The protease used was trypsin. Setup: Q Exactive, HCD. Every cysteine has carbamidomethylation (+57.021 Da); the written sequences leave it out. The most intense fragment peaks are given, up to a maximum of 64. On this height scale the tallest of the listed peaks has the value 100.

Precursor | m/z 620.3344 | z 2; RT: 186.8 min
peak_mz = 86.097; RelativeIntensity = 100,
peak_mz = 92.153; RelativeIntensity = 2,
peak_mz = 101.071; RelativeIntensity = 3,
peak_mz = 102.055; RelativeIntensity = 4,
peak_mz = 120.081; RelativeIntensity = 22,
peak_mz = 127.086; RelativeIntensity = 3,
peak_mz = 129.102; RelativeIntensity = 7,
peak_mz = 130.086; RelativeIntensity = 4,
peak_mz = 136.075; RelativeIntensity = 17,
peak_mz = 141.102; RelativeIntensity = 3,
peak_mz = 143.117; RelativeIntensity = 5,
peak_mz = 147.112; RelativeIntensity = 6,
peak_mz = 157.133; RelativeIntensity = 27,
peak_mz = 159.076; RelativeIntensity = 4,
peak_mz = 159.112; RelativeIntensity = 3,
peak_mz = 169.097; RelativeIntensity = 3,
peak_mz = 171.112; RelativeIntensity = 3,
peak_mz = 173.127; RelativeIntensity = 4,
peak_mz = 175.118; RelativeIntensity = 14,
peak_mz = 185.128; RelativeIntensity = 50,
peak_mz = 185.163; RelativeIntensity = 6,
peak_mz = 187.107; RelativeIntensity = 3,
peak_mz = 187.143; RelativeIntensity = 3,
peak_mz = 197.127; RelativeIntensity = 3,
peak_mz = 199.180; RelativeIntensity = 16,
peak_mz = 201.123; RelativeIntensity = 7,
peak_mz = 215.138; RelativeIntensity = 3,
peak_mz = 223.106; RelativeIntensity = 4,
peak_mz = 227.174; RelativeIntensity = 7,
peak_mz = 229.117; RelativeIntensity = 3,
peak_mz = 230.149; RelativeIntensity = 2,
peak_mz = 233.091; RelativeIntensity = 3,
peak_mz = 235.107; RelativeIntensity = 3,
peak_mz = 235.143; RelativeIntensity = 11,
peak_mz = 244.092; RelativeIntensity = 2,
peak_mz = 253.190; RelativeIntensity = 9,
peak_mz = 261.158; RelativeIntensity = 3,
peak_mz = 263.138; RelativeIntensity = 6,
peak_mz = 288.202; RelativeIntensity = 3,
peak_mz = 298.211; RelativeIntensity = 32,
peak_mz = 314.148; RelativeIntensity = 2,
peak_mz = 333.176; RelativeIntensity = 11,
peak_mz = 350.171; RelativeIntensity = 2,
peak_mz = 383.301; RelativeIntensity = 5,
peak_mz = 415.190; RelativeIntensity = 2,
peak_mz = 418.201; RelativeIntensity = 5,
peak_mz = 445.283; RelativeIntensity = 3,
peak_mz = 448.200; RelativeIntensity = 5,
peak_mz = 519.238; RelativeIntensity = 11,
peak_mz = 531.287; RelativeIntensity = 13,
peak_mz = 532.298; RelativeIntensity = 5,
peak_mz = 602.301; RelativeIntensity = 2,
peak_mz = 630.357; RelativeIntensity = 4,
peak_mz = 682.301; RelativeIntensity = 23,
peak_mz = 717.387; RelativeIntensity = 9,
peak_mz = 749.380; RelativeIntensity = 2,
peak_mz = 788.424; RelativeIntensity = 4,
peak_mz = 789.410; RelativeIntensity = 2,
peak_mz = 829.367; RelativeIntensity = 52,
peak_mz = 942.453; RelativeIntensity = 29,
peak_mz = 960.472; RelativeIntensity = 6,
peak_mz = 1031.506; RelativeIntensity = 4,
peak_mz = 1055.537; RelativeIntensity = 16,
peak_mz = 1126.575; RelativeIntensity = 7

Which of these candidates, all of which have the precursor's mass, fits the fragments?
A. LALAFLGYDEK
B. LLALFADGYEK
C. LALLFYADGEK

Pick C, LALLFYADGEK.

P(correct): 0.99
Fragment matches: [(86.097, "L/I immonium"), (102.055, "E immonium"), (120.081, "F immonium"), (129.102, "y1-H2O"), (130.086, "y1-NH3"), (136.075, "Y immonium"), (147.112, "y1"), (157.133, "a2"), (185.128, "b2"), (199.180, "internal-LL-CO"), (227.174, "internal-LL"), (235.107, "internal-YA"), (244.092, "internal-ADG"), (261.158, "internal-LF"), (298.211, "b3"), (333.176, "y3"), (415.190, "y7++"), (448.200, "y4"), (519.238, "y5"), (682.301, "y6"), (829.367, "y7"), (942.453, "y8"), (1055.537, "y9"), (1126.575, "y10")]